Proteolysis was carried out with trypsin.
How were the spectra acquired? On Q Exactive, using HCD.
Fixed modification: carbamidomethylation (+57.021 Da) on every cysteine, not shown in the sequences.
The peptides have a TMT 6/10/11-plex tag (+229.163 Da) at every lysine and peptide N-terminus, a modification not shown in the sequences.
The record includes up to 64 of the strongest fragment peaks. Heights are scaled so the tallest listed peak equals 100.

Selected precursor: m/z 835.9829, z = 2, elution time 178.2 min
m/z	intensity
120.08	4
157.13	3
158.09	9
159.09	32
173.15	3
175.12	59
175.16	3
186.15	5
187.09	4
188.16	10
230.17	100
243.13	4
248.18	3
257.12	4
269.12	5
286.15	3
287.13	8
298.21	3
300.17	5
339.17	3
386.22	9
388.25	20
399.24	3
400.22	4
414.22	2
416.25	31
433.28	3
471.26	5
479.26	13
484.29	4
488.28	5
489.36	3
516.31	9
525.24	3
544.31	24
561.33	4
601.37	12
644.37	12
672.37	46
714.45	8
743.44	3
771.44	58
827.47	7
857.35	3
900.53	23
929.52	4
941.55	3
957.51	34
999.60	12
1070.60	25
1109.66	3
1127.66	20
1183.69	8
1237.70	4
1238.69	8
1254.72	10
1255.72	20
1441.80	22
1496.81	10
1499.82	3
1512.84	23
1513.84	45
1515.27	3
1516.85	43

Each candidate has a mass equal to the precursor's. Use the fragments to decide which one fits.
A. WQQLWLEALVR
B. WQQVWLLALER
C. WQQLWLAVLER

(B)
The number of matched b and y ions is 7 for A, 16 for B and 9 for C.

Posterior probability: 99%
Assignments:
- 175.12: y_1 +R
- 488.28: y_4 +ALE
- 601.37: y_5 +L
- 714.45: y_6 +L
- 900.53: y_7 +W
- 999.60: y_8 +V
- 1127.66: y_9 +Q
- 1255.72: y_10 +Q
- 416.25: b_1 +W
- 544.31: b_2 +Q
- 672.37: b_3 +Q
- 771.44: b_4 +V
- 957.51: b_5 +W
- 1070.60: b_6 +L
- 1183.69: b_7 +L
- 1254.72: b_8 +A
- 158.09: y_1-NH3
- 286.15: y_2-H2O
- 287.13: y_2-NH3
- 399.24: y_3-H2O
- 400.22: y_3-NH3
- 471.26: y_4-NH3
- 1109.66: y_9-H2O
- 1238.69: y_10-NH3
- 1237.70: b_8-NH3
- 388.25: a_1
- 516.31: a_2
- 644.37: a_3
- 743.44: a_4
- 929.52: a_5
- 827.47: p-NH3++
- 243.13: internal-LE
- 257.12: internal-QQ
- 298.21: internal-LLA
- 300.17: internal-WL
- 414.22: internal-QVW
- 484.29: internal-WLLA
- 159.09: imm(W)
- 230.17: cleaved tag